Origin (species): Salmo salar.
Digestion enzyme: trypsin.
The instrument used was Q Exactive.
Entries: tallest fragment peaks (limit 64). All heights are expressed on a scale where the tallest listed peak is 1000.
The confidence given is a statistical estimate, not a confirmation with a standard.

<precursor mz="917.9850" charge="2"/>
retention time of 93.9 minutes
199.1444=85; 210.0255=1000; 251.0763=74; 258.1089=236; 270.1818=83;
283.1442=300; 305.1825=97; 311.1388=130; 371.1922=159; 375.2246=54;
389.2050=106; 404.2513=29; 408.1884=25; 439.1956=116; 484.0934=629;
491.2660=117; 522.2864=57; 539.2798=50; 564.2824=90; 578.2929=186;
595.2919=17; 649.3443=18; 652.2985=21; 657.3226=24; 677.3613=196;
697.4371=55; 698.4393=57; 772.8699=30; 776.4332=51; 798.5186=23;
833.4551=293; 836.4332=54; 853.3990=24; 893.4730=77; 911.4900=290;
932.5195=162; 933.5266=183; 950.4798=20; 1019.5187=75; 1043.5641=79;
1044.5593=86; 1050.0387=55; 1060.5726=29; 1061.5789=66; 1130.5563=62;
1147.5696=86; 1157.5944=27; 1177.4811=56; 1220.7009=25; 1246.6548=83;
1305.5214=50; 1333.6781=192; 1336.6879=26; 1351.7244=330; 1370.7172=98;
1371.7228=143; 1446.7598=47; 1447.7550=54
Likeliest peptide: SSTLISVQENVLC[Carbamidomethyl]SAVK [99%]
Mods: carbamidomethylation on C13 | Calculated mass: 1833.9506 Da | Error: +2.6 ppm | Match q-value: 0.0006 | Organism: Salmo salar | Precursor neutral mass: 1833.955 Da | Specificity: one end was not made by the enzyme
Annotated peaks:
b3-H2O 258.1089
b4-H2O 371.1922
b4 389.2050
y4 404.2513
y5 564.2824
y6 677.3613
y7 776.4332
y9 1019.5187
y10-NH3 1130.5563
y10 1147.5696
y11 1246.6548
y12 1333.6781
y13 1446.7598
y13 13C 1447.7550